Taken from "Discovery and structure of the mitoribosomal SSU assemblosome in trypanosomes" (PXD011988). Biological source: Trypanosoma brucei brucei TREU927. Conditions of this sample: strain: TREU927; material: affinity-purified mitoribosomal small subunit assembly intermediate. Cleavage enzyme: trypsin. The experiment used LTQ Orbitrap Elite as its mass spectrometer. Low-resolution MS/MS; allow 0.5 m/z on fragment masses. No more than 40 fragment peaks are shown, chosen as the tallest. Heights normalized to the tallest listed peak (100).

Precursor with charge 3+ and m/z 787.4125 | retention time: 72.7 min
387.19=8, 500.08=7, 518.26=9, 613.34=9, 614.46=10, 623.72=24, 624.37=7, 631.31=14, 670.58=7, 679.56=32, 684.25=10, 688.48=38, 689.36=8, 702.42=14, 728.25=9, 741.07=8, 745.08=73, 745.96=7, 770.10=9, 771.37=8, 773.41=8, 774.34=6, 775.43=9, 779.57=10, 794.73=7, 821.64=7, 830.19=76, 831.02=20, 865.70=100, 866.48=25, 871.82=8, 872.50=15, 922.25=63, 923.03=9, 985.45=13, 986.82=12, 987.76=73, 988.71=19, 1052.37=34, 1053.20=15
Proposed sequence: SGLEMLAAVLEPLYHIHAMHK, probable, 90%
PTMs: none
Error: -1.0 ppm
Share of listed intensity explained: 73%
Backbone bonds with an ion: 9 of 20
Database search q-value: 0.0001
Protein: GTP-binding protein, putative (Tb07.29D18.100, Q57TZ4)
Position in protein: 256-276
Precursor neutral mass: 2359.216 Da
Stretches of unproven order: S1-L3, P12-K21
Peaks accounted for: 387.19 [b4], 518.26 [b5], 613.34 [b6-H2O], 623.72 [y10^2], 631.31 [b6], 679.56 [y11-H2O^2], 688.48 [y11^2], 702.42 [b7], 745.08 [y12^2], 773.41 [b8], 794.73 [y13^2], 830.19 [y14^2], 865.70 [y15^2], 872.50 [b9], 922.25 [y16^2], 985.45 [b10], 987.76 [y17^2], 1052.37 [y18^2]